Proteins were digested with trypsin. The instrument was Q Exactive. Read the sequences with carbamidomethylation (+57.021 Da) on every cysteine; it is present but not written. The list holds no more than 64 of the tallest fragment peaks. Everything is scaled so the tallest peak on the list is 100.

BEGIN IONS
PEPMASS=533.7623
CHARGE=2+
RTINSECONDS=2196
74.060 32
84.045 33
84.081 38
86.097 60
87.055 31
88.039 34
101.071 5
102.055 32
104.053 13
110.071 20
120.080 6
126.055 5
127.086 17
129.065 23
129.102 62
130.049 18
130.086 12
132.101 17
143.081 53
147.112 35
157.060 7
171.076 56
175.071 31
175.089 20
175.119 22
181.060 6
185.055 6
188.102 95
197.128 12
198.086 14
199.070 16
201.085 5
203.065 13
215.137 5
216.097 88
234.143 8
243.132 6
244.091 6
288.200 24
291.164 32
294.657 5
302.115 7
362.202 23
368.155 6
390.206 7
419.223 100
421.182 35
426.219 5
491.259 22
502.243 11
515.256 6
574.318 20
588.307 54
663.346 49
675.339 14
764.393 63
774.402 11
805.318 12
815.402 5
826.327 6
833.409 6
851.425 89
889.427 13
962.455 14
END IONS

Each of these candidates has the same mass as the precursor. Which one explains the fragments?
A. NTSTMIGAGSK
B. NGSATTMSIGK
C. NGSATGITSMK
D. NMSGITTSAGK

Choose A, NTSTMIGAGSK. Matched b and y fragment ions: 10 for A, 1 for B, 1 for C and 2 for D.

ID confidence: firm
Identified fragments: 74.060: imm(T), 84.081: imm(K-17), 86.097: imm(L/I), 87.055: a1, 101.071: internal GA-28, 104.053: imm(M), 129.065: internal GA, 129.102: y1-18, 130.086: y1-17, 147.112: y1, 188.102: a2, 198.086: b2-18, 199.070: b2-17, 216.097: b2, 234.143: y2, 291.164: y3, 362.202: y4, 419.223: y5, 426.219: y9(2+), 663.346: y7, 764.393: y8, 833.409: y9-18, 851.425: y9